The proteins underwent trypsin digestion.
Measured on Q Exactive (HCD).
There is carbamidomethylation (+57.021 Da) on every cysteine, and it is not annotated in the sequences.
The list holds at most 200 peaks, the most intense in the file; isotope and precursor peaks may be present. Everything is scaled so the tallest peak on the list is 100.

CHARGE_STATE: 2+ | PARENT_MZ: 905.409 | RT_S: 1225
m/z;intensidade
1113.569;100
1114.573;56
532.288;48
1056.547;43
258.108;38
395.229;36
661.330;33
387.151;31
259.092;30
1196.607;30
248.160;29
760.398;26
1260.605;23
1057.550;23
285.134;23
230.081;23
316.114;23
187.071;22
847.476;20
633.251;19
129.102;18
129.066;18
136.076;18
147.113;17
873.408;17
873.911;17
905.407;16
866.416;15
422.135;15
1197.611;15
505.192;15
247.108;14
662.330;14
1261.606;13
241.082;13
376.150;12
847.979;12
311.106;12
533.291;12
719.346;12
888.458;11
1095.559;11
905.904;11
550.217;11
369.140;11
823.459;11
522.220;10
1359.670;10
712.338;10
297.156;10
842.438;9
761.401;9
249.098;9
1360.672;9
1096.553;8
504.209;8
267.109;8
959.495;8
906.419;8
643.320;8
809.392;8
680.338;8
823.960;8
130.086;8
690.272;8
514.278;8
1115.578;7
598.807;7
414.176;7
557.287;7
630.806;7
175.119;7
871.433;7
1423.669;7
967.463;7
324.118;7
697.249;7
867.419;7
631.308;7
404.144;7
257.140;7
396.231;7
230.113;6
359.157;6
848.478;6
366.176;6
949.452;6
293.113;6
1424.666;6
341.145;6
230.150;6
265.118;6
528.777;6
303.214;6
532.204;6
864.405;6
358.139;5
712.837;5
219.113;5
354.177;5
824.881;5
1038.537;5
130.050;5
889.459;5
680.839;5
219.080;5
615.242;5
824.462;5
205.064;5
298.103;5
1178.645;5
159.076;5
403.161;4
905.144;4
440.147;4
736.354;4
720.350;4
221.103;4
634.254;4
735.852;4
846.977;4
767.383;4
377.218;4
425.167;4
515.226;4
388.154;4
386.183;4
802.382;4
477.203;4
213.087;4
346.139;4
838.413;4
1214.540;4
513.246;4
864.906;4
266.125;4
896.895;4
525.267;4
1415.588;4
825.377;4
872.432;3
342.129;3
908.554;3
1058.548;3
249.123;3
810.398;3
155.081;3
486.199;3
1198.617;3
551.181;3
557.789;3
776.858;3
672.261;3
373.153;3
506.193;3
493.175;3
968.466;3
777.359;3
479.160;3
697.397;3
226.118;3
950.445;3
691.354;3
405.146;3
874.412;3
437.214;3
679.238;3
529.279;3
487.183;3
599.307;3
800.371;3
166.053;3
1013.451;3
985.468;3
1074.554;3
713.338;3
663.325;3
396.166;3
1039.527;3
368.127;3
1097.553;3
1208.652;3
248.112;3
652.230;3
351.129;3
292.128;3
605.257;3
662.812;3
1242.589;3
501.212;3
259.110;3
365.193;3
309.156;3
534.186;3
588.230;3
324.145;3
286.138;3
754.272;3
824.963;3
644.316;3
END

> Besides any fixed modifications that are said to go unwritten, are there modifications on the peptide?
Yes, record oxidation on M6.

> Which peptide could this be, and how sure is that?
1. AGEEYM(ox)GPAQVEHFTK [99%]

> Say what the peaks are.
1113.57: y10, 1114.57: y10 isotope, 532.29: y4, 1056.55: y9, 258.11: b3, 395.23: y3, 661.33: y5, 387.15: b4, 259.09: internal EE, 1196.61: y11-CH4SO, 248.16: y2, 760.40: y6, 1260.61: y11, 1057.55: y9 isotope, 285.13: internal HF, 316.11: internal GEE, 187.07: internal GE, 633.25: b6-CH4SO, 129.10: y1-H2O, 129.07: b2, 136.08: immonium Y, 147.11: y1, 873.41: precursor-CH4SO++, 873.91: precursor-CH4SO++ isotope, 905.41: precursor++, 422.14: internal EYM(ox)-H2O, 1197.61: y11-CH4SO isotope, 662.33: internal PAQVEH, 1261.61: y11 isotope, 241.08: internal EE-H2O, 311.11: internal YM(ox), 533.29: y4 isotope, 888.46: y7, 1095.56: y10-H2O, 905.90: precursor++ isotope, 550.22: b5, 369.14: b4-H2O, 522.22: a5, 1359.67: y12-CH4SO, 712.34: y12++, 297.16: internal PAQ, 761.40: y6 isotope, 249.10: internal EH-H2O, 1360.67: y12-CH4SO isotope, 1096.55: y10-H2O isotope, 267.11: internal EH, 959.50: y8, 643.32: y5-H2O, 680.34: y12-CH4SO++, 130.09: y1-NH3, 690.27: b7-CH4SO, 514.28: y4-H2O, 1115.58: y10 2nd isotope, 598.81: y11-CH4SO++, 414.18: internal EHF, 557.29: y10++, 630.81: y11++, 871.43: y7-NH3, 1423.67: y12, 697.25: b6, 631.31: y11++ isotope, 257.14: internal HF-CO, 396.23: y3 isotope, 230.11: a3, 359.16: a4, 366.18: internal VEH, 293.11: internal EY, 1424.67: y12 isotope, 230.15: y2-H2O, 265.12: internal EY-CO, 528.78: y9++, 532.20: b5-H2O, 712.84: y12++ isotope, 354.18: internal GPAQ, 1038.54: y9-H2O, 889.46: y7 isotope, 680.84: y12-CH4SO++ isotope, 205.06: internal M(ox)G, 298.10: internal GEE-H2O, 159.08: internal GE-CO, 440.15: internal EYM(ox), 634.25: b6-CH4SO isotope, 377.22: y3-H2O, 515.23: internal EHFT, 388.15: b4 isotope, 386.18: internal HFT, 1214.54: b12-CH4SO, 513.25: internal VEHF, 896.90: precursor-NH3++, 525.27: internal PAQVE, 1415.59: b13, 872.43: y7-NH3 isotope, 1058.55: y9 2nd isotope, 249.12: internal FT, 155.08: internal GP, 1198.62: y11-CH4SO 2nd isotope, 557.79: y10++ isotope, 776.86: y13++, 373.15: internal M(ox)GPA, 777.36: y13++ isotope, 226.12: internal GPA, 874.41: precursor-CH4SO++ 2nd isotope, 679.24: b6-H2O, 529.28: y9++ isotope, 599.31: y11-CH4SO++ isotope, 713.34: y12++ 2nd isotope, 396.17: internal EHF-H2O, 1039.53: y9-NH3, 368.13: internal YM(ox)G, 1097.55: y10-H2O 2nd isotope, 1242.59: y11-H2O, 259.11: b3 isotope, 286.14: internal HF isotope, 754.27: b7